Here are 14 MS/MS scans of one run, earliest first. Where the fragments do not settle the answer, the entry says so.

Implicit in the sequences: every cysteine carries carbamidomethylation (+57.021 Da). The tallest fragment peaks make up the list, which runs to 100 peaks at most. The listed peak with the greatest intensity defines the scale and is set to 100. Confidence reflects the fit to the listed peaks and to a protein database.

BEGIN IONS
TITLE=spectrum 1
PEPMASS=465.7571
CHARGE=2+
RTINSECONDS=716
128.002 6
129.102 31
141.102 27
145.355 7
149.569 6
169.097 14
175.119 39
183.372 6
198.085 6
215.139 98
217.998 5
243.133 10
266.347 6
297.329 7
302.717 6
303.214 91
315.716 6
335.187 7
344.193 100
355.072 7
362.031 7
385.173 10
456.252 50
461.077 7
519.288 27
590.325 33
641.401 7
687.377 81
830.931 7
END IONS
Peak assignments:
175.119 y1
303.214 y2
519.288 y4
590.325 y5
687.377 y6
344.193 y6²⁺
243.133 b2
335.187 y6-H2O²⁺
215.139 a2
456.252 prec-H2O²⁺
141.102 internal PA-CO
169.097 internal PA
385.173 internal PATD
Plausible peptides:
#1 ELPATDKR with an M+1 precursor (confidence 0.99)

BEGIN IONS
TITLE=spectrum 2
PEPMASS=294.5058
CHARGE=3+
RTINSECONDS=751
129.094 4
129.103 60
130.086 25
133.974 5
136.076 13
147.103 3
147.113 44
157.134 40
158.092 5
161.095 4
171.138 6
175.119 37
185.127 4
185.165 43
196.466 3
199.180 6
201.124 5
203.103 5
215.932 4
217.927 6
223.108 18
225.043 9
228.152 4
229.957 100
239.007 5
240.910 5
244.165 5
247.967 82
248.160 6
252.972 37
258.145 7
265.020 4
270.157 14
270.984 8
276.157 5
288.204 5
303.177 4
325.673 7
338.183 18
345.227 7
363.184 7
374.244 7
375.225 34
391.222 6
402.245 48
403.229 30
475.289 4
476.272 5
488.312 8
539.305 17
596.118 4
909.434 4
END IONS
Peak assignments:
175.119 y1
288.204 y2
402.245 y3
539.305 y4
270.157 y4²⁺
391.222 y6²⁺
158.092 y1-NH3
325.673 y5-H2O²⁺
185.165 a2
Plausible peptides:
#1 VIEHNIR with an M+1 precursor (confidence 0.99)

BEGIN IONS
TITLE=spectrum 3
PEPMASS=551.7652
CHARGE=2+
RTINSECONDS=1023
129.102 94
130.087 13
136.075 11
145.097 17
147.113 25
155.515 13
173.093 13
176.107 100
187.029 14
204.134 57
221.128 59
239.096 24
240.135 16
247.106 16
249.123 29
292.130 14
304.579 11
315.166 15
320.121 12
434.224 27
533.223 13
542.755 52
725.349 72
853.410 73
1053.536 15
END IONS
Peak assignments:
147.113 y1
204.134 y2
434.224 y4
725.349 y6
853.410 y7
249.123 b2
129.102 y1-H2O
130.087 y1-NH3
315.166 y3-H2O
221.128 a2
542.755 prec-NH3²⁺
292.130 internal QY
136.075 immonium Y
Plausible peptides:
#1 FTQYQTEGK with an M+1 precursor (confidence 0.99)

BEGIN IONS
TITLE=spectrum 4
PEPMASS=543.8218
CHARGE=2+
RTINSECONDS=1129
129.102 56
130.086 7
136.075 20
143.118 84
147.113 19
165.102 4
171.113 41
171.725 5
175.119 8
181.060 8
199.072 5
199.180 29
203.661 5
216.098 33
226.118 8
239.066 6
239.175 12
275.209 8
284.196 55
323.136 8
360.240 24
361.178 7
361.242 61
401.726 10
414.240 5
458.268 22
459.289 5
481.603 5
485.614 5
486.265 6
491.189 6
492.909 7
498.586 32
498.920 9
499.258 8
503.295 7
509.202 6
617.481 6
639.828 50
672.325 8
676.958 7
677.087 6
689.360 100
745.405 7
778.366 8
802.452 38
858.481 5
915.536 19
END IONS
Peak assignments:
147.113 y1
275.209 y2
503.295 y4
689.360 y6
802.452 y7
401.726 y7²⁺
915.536 y8
458.268 y8²⁺
171.113 b2
284.196 b3
129.102 y1-H2O
130.086 y1-NH3
486.265 y4-NH3
143.118 a2
Plausible peptides:
#1 GILLGENNKK with an M+1 precursor (confidence 0.99)

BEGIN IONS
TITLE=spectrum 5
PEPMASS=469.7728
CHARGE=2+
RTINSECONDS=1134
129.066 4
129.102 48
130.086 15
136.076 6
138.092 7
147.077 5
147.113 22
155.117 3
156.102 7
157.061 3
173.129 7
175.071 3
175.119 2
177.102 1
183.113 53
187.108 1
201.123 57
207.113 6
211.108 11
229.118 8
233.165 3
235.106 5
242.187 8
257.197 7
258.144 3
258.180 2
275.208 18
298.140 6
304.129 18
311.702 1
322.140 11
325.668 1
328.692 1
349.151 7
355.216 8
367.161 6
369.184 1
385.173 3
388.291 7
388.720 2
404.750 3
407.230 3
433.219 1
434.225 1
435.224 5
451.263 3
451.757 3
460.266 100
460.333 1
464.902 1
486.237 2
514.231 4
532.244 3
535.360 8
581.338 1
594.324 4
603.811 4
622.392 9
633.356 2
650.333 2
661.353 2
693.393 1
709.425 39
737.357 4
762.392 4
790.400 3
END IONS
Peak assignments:
147.113 y1
275.208 y2
388.291 y3
535.360 y4
622.392 y5
311.702 y5²⁺
709.425 y6
355.216 y6²⁺
404.750 y7²⁺
229.118 b2
129.102 y1-H2O
130.086 y1-NH3
257.197 y2-H2O
258.180 y2-NH3
211.108 b2-H2O
298.140 b3-H2O
385.173 b4-H2O
532.244 b5-H2O
201.123 a2
460.266 prec-H2O²⁺
147.077 internal SS-CO
157.061 internal SS-H2O
175.071 internal SS
187.108 internal VS
207.113 internal SF-CO
235.106 internal SF
242.187 internal IK
304.129 internal SSF-H2O
322.140 internal SSF
435.224 internal SSFI
Plausible peptides:
#1 EVSSFIKK with an M+1 precursor (confidence 0.99)

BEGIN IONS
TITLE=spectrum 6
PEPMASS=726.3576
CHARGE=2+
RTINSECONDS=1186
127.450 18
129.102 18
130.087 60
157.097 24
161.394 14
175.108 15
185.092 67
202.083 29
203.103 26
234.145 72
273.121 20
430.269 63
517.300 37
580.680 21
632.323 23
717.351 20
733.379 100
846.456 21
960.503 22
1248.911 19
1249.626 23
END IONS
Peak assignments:
234.145 y2
430.269 y4
517.300 y5
632.323 y6
733.379 y7
846.456 y8
960.503 y9
203.103 b2
129.102 y1-H2O
130.087 y1-NH3
185.092 b2-H2O
175.108 a2
717.351 prec-NH3²⁺
202.083 internal SN
Plausible peptides:
#1 TTSSNNITDSPVSK with an M+1 precursor (confidence 0.99)

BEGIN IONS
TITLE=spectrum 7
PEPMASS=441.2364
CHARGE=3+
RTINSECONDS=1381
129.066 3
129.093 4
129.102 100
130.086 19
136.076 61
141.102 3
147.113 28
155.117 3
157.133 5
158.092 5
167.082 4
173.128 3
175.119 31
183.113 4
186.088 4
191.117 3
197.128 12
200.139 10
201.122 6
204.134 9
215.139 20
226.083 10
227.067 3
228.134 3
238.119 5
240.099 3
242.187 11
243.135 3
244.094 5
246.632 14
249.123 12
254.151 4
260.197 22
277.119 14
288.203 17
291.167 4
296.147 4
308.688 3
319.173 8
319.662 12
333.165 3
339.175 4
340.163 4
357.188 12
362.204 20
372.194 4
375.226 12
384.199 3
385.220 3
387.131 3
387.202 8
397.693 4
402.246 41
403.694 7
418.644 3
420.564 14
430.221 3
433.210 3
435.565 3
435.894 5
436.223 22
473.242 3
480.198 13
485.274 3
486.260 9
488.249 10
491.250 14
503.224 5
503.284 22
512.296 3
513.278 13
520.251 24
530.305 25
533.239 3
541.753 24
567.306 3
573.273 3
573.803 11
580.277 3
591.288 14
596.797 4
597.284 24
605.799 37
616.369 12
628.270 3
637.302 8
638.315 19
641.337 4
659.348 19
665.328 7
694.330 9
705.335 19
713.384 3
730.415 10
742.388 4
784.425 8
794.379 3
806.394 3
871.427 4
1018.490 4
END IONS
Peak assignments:
147.113 y1
260.197 y2
375.226 y3
503.284 y4
616.369 y5
308.688 y5²⁺
730.415 y6
596.797 y11²⁺
357.188 b4
520.251 b5
591.288 b6
296.147 b6²⁺
705.335 b7
129.102 y1-H2O
130.086 y1-NH3
242.187 y2-H2O
485.274 y4-H2O
486.260 y4-NH3
243.135 y4-H2O²⁺
713.384 y6-NH3
784.425 y7-NH3
339.175 b4-H2O
340.163 b4-NH3
503.224 b5-NH3
573.273 b6-H2O
136.076 immonium Y
Plausible peptides:
#1 KGNGYANIQDLK with an M+1 precursor (confidence 0.99)

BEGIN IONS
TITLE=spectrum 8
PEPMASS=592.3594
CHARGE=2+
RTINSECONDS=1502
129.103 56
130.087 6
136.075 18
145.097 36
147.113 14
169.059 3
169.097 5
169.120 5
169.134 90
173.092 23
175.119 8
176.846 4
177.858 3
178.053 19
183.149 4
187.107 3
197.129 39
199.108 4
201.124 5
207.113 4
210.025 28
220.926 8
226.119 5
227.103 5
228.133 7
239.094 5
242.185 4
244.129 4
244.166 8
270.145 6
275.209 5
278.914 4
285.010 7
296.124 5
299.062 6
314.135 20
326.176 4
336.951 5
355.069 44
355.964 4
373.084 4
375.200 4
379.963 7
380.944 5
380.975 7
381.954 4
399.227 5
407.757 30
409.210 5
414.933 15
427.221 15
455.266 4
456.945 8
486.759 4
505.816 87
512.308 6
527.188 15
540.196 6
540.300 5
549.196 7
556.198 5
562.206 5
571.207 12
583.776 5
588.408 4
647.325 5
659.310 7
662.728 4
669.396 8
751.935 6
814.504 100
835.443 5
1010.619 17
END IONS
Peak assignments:
147.113 y1
275.209 y2
588.408 y5
814.504 y7
407.757 y7²⁺
1010.619 y9
505.816 y9²⁺
173.092 b2
270.145 b3
129.103 y1-H2O
130.087 y1-NH3
145.097 a2
296.124 internal PES-H2O
314.135 internal PES
427.221 internal PESI
540.300 internal PESIL
Plausible peptides:
#1 TAPVPESILKK with an M+1 precursor (confidence 0.99)

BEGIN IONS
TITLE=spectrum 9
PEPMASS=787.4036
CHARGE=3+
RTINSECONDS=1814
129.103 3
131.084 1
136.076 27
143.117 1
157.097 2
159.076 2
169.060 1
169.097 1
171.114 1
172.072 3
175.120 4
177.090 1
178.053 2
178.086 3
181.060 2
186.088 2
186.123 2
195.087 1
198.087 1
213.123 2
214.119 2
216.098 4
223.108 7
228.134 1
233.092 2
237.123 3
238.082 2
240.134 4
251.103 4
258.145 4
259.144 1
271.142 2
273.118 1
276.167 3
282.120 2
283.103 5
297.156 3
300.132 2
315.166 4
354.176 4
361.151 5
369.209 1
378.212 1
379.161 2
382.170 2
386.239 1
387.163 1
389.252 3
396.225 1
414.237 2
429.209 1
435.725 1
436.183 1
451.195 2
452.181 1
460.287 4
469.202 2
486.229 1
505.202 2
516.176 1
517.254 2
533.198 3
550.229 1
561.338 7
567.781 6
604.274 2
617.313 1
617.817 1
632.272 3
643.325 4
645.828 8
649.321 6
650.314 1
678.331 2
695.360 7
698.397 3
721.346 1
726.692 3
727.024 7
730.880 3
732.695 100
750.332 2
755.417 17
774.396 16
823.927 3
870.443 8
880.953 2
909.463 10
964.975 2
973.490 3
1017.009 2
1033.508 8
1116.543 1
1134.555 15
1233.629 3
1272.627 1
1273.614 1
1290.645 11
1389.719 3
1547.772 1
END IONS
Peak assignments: no ion series assigned
Plausible peptides: not identified

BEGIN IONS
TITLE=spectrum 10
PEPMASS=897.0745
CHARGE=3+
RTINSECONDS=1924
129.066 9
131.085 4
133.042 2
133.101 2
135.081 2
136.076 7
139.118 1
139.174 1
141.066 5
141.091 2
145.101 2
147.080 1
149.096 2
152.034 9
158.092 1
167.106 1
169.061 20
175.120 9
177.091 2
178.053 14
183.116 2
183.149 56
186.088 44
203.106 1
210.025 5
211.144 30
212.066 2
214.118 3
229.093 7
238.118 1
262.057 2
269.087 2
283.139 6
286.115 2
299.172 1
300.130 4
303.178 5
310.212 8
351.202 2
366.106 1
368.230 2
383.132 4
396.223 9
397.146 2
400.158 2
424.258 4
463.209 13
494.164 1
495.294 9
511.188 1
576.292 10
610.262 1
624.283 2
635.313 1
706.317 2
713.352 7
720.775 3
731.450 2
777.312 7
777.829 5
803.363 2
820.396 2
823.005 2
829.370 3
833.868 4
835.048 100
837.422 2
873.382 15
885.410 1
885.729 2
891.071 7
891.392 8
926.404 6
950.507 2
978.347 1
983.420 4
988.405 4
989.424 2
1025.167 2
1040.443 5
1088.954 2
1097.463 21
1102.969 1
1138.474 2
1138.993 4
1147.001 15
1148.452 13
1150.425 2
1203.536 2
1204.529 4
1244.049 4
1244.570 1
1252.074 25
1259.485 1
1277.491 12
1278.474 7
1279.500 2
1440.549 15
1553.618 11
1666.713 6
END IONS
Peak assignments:
175.120 y1
303.178 y2
463.209 y3
576.292 y4
713.352 y5
873.382 y6
988.405 y7
1148.452 y8
1277.491 y9
1440.549 y10
720.775 y10²⁺
1553.618 y11
777.312 y11²⁺
1666.713 y12
833.868 y12²⁺
926.404 y14²⁺
983.420 y15²⁺
1040.443 y16²⁺
1097.463 y17²⁺
1147.001 y18²⁺
1203.536 y19²⁺
1252.074 y20²⁺
835.048 y20³⁺
186.088 b2
283.139 b3
396.223 b4
495.294 b5
837.422 b8
1259.485 y9-H2O
1088.954 y17-NH3²⁺
1138.474 y18-NH3²⁺
169.061 b2-NH3
820.396 b8-NH3
158.092 a2
368.230 a4
891.071 prec-NH3³⁺
183.149 internal PI-CO
211.144 internal PI
214.118 internal VN
229.093 internal NN
286.115 internal NNG
299.172 internal GQI
300.130 internal NGQ
310.212 internal PIV
400.158 internal NNNG
424.258 internal PIVN
133.042 immonium C(cam)
136.076 immonium Y
Plausible peptides:
#1 GQPIVNNNGQILYECDCHLCQR with an M+1 precursor (confidence 0.99)

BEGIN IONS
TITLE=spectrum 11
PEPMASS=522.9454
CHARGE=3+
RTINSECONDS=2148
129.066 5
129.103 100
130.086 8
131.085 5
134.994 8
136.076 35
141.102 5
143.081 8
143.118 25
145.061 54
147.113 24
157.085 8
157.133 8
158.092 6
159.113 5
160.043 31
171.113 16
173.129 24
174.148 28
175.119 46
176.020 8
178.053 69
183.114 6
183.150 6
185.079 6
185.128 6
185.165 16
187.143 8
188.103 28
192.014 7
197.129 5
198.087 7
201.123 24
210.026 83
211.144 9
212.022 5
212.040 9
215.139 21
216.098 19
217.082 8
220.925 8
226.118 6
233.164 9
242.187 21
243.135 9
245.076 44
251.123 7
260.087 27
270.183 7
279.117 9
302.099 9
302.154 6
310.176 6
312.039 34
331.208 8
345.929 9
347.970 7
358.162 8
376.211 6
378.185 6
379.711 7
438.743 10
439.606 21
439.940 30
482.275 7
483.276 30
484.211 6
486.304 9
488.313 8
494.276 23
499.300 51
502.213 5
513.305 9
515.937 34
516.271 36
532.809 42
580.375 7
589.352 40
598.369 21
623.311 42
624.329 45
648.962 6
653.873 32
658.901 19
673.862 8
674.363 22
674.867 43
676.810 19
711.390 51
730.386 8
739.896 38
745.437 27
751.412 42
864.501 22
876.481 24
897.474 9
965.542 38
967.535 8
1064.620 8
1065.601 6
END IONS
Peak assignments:
175.119 y1
331.208 y3
494.276 y4
623.311 y5
751.412 y6
376.211 y6²⁺
864.501 y7
965.542 y8
483.276 y8²⁺
1064.620 y9
532.809 y9²⁺
589.352 y10²⁺
653.873 y11²⁺
711.390 y12²⁺
739.896 y13²⁺
145.061 b2
260.087 b3
502.213 b5
158.092 y1-NH3
484.211 b5-H2O
302.099 internal GDE
358.162 internal DEL
136.076 immonium Y
Plausible peptides:
#1 SGDELVTLKEYVGR with an M+1 precursor (confidence 0.99)

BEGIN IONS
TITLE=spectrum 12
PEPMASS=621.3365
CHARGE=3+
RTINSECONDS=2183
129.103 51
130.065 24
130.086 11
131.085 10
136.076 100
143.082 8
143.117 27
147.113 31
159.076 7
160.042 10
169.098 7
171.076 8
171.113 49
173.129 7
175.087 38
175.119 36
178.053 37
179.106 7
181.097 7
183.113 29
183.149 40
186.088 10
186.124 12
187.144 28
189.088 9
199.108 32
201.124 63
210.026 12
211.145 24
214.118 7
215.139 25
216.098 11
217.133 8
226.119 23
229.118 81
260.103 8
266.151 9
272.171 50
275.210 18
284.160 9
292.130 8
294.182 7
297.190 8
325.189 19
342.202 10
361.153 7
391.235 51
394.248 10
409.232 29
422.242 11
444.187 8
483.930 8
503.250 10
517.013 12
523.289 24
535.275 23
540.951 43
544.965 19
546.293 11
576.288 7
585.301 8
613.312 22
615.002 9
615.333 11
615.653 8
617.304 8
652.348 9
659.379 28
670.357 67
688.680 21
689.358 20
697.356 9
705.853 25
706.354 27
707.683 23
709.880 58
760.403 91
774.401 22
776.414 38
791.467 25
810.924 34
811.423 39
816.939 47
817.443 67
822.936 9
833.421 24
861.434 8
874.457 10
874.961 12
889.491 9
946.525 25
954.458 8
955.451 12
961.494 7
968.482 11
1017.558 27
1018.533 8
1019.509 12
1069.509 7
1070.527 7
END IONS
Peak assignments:
147.113 y1
275.210 y2
776.414 y7
889.491 y8
946.525 y9
1017.558 y10
709.880 y14²⁺
760.403 y15²⁺
816.939 y16²⁺
544.965 y16³⁺
874.457 y17²⁺
229.118 b2
342.202 b3
129.103 y1-H2O
130.086 y1-NH3
613.312 b6-H2O
201.124 a2
615.002 prec-H2O³⁺
615.333 prec-NH3³⁺
817.443 y16²⁺ iso1
874.961 y17²⁺ iso1
Plausible peptides:
#1 LDITSTNVAGIGTDLDKK with an M+1 precursor (confidence 0.99)

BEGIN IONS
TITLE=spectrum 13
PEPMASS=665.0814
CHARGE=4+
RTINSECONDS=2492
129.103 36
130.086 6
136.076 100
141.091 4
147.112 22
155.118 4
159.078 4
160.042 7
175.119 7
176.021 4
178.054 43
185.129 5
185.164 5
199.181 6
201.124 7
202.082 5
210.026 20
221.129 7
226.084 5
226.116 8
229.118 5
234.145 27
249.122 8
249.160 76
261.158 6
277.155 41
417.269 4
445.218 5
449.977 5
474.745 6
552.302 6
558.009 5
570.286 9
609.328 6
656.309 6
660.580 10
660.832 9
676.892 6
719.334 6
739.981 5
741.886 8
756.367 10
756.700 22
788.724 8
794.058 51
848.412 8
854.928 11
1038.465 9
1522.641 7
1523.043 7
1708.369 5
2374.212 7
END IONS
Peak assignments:
147.112 y1
234.145 y2
1038.465 y8
854.928 y14²⁺
570.286 y14³⁺
756.367 y19³⁺
794.058 y20³⁺
848.412 y21³⁺
277.155 b2
474.745 b8²⁺
129.103 y1-H2O
130.086 y1-NH3
249.160 a2
660.580 prec-NH3⁴⁺
201.124 internal ID-CO
202.082 internal SN
229.118 internal ID
261.158 internal FL
136.076 immonium Y
660.832 prec-NH3⁴⁺ iso1
756.700 y19³⁺ iso1
Plausible peptides:
#1 IYIDSNKNPEAFLLHNQFYDSK with an M+1 precursor (confidence 0.90)

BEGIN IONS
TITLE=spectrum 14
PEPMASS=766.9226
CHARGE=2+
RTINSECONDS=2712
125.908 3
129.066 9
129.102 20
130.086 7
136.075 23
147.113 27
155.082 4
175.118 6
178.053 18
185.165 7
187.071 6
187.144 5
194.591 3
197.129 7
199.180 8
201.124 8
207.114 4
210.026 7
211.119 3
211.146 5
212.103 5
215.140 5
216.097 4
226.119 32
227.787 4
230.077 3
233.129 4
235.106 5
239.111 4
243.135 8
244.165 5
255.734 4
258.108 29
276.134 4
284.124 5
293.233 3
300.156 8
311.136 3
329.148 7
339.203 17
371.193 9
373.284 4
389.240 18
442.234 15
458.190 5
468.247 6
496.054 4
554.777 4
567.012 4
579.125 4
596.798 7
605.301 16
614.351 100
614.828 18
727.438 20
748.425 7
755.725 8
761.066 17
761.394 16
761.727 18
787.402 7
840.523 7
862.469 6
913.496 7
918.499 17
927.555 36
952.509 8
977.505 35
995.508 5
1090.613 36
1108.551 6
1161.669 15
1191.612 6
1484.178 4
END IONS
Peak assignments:
147.113 y1
389.240 y3
614.351 y5
727.438 y6
840.523 y7
927.555 y8
1090.613 y9
1161.669 y10
129.066 b2
258.108 b3
371.193 b4
442.234 b5
605.301 b6
918.499 b9
129.102 y1-H2O
130.086 y1-NH3
787.402 b8-H2O
187.071 internal GE
201.124 internal SI
207.114 internal AY-CO
211.146 internal IP
215.140 internal EL-CO
226.119 internal PQ
235.106 internal AY
243.135 internal EL
300.156 internal GEL
339.203 internal IPQ
468.247 internal PQLE
136.075 immonium Y
Plausible peptides:
#1 AGELAYSIIPQLEK with an M+1 precursor (confidence 0.99)

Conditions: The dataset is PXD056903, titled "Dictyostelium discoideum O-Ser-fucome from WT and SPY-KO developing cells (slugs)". The sample analysed here came from Dictyostelium discoideum. Conditions of this sample: strain: AX3; genotype: wild type; treatment: immunoprecipitation with anti-O-Ser-fucose antibody; extract: anti-FOS immunoprecipitate. Protein cleavage by trypsin. The measurements used Q Exactive Plus as the mass spectrometer and HCD for fragmentation.